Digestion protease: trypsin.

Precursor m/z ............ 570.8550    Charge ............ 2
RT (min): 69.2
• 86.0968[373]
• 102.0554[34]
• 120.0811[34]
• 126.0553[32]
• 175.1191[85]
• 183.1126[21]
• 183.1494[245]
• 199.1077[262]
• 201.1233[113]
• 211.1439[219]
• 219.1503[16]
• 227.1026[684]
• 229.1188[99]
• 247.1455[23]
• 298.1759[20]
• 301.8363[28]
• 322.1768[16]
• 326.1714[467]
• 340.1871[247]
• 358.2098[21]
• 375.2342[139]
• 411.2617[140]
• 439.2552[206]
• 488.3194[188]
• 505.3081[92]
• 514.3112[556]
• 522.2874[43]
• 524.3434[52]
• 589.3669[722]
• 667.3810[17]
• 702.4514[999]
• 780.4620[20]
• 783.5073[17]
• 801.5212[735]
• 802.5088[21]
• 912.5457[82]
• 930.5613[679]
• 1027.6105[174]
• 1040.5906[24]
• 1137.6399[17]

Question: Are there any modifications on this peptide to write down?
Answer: No.

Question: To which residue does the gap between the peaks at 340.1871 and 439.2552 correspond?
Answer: Spacing 99.0681 -> valine (V), residue mass 99.0684.

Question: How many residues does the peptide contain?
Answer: It contains 10 residues.

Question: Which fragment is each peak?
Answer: 702.4514 [y6]; 801.5212 [y7]; 589.3669 [y5]; 227.1026 [int(PE)]; 930.5613 [y8]; 514.3112 [y9^2]; 326.1714 [int(PEV)]; 86.0968 [imm L/I]; 199.1077 [int(PE-28)]; 340.1871 [b3]; 183.1494 [a2]; 211.1439 [b2]; 439.2552 [b4]; 488.3194 [y4]; 1027.6105 [y9]; 411.2617 [a4]; 375.2342 [y3]; 201.1233 [int(IS)]; 229.1188 [int(EV)]; 505.3081 [y9-18^2]; 175.1191 [y1]; 912.5457 [y8-18]; 102.0554 [imm E]; 358.2098 [y3-17]; 183.1126 [int(IS-18)]; 783.5073 [y7-18]; 322.1768 [b3-18]

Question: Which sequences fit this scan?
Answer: LPEVLTISLR
ID confidence: 0.99

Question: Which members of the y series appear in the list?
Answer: y1, y3, y4, y5, y6, y7, y8 and y9.